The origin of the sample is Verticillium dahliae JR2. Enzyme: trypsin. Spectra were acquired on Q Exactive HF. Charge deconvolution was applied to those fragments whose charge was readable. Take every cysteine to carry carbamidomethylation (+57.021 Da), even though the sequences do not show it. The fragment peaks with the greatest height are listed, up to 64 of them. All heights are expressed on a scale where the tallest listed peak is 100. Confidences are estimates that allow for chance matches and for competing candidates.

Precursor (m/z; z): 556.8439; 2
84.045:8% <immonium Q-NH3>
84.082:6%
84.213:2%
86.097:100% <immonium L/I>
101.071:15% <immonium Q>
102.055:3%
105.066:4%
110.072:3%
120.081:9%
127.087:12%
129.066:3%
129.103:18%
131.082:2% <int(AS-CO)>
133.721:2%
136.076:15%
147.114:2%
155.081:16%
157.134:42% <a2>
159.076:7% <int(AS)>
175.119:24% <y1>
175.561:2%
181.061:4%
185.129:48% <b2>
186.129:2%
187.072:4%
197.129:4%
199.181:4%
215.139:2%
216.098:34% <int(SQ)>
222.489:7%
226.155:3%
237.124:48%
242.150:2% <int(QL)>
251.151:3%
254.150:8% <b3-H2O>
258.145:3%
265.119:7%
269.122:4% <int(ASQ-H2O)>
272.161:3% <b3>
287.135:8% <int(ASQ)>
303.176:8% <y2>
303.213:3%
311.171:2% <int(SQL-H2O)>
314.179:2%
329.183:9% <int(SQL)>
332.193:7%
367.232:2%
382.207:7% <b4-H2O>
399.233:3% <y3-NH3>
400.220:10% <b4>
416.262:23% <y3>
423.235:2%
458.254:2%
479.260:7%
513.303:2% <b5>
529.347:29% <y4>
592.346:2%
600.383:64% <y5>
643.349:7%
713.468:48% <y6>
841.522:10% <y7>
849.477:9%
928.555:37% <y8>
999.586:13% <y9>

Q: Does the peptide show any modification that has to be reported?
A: Nope.

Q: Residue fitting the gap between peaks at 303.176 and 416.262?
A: The match is leucine or isoleucine (L/I): gap 113.086, residue mass 113.084.

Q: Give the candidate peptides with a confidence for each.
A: IASQLAILQR
ID confidence: 99%